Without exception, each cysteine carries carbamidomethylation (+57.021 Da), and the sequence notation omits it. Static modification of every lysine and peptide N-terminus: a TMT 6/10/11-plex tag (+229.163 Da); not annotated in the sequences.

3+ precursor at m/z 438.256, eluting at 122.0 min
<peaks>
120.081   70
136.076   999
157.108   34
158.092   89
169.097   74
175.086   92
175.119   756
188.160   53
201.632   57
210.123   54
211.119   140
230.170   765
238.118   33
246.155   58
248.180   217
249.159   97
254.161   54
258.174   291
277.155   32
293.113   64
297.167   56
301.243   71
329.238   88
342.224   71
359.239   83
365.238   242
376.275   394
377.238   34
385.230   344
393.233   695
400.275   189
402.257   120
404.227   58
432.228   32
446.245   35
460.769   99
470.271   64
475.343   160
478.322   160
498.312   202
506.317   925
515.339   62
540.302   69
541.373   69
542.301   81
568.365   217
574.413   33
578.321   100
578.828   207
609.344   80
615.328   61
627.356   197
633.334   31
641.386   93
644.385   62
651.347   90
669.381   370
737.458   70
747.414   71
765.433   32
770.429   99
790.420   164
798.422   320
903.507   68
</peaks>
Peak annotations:
m/z 175.119: y1
m/z 402.257: y3
m/z 201.632: y3(2+)
m/z 515.339: y4
m/z 258.174: y4(2+)
m/z 644.385: y5
m/z 404.227: y6(2+)
m/z 460.769: y7(2+)
m/z 393.233: b1
m/z 506.317: b2
m/z 669.381: b3
m/z 798.422: b4
m/z 157.108: y1-H2O
m/z 158.092: y1-NH3
m/z 385.230: y3-NH3
m/z 498.312: y4-NH3
m/z 627.356: y5-NH3
m/z 790.420: y6-NH3
m/z 903.507: y7-NH3
m/z 365.238: a1
m/z 478.322: a2
m/z 641.386: a3
m/z 770.429: a4
m/z 249.159: LY-CO internal
m/z 277.155: LY internal
m/z 293.113: YE internal
m/z 470.271: EIAR internal
m/z 136.076: immonium Y
m/z 230.170: intact tag
Best candidate: YLYEIARR, high
Mods: only the fixed ones | Molecular formula: C58[13C]4H98N15[15N]O15 | Matched intensity: 70% | Bonds covered: 6 of 7 | Observed mass: 1311.746 Da | Order not fixed by the main ion series: A6-R7

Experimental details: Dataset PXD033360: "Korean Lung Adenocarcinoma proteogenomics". The sample comes from Homo sapiens. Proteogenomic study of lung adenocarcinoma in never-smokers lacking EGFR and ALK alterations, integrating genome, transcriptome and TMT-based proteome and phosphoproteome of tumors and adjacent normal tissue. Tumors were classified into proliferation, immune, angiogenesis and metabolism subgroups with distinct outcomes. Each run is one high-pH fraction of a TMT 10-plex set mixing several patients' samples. Sample details: material: lung tissue; clinical group: never-smoker lung adenocarcinoma without EGFR or ALK alteration; extract: tryptic peptides, high-pH reversed-phase fraction, global proteome; fraction: 15. For digestion, trypsin was used. Precursors were fragmented using HCD; instrument: Q Exactive.